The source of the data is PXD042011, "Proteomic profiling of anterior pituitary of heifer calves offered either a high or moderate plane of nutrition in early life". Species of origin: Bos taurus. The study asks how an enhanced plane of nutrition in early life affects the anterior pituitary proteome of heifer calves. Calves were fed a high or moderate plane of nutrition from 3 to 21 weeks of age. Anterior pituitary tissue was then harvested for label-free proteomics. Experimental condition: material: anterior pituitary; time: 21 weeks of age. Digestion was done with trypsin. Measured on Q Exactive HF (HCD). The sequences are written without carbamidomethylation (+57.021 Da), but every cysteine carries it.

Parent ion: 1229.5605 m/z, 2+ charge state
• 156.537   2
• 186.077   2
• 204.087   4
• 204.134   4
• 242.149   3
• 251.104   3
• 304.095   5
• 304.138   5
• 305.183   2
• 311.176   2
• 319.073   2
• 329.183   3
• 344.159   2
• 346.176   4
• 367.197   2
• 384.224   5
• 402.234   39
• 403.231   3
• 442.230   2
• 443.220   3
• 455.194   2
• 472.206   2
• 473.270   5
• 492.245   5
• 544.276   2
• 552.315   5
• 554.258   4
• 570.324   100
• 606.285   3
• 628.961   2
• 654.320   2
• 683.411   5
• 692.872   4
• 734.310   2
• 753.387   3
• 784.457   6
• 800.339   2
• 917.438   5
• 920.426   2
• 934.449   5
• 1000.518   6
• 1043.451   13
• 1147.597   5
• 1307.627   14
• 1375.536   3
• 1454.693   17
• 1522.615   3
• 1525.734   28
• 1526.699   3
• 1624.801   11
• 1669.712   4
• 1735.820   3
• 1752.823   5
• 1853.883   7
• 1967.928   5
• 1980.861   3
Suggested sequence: YNLSPTIFFCATPPDDGNLCR (confidence 90%)
Formula: C108H160N28O34S2; Calculated mass: 2457.1093 Da; Precursor error: -1.2 ppm; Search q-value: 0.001; From protein: Sorbitol dehydrogenase (SORD, Q58D31); Residues the ladder does not order: Y1-S4, P5-I7, C10-T12, P13-D15, D16-R21
Explained peaks: y6 at 734.310 | y9 at 1043.451 | y12 at 1375.536 | y13 at 1522.615 | y14 at 1669.712 | y17 at 1980.861